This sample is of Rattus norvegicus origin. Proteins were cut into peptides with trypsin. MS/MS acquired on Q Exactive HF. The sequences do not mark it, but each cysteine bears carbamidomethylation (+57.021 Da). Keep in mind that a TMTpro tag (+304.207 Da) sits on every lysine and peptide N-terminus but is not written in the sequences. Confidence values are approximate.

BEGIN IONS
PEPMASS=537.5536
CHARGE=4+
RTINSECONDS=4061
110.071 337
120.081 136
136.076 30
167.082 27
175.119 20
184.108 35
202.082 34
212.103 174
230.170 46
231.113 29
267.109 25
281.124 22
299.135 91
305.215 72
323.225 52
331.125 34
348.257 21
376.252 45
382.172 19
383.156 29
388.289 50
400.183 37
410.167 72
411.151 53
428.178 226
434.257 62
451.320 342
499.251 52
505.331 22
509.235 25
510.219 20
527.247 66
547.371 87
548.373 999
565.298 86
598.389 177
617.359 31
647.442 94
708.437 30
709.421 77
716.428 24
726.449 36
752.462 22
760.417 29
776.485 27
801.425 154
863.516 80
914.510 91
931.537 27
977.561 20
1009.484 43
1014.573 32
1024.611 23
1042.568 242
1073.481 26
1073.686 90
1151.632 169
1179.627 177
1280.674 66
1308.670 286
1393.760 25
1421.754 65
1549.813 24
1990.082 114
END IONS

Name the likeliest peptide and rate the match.
EMVHLQHELQFK, firm

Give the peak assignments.
110.071 H immonium | 120.081 F immonium | 267.109 internal HE | 305.215 whole tag | 434.257 b1 | 451.320 y1 | 565.298 b2 | 598.389 y2 | 708.437 y3-H2O | 709.421 y3-NH3 | 726.449 y3 | 801.425 b4 | 914.510 b5 | 1014.573 a6 | 1042.568 b6 | 1151.632 a7 | 1179.627 b7 | 1280.674 a8 | 1308.670 b8 | 1393.760 a9 | 1421.754 b9 | 1549.813 b10

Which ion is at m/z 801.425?
The peak at m/z 801.425 is b4: the first 4 residues (EMVH), charge 1+.

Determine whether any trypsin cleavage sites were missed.
Missed cleavages: none.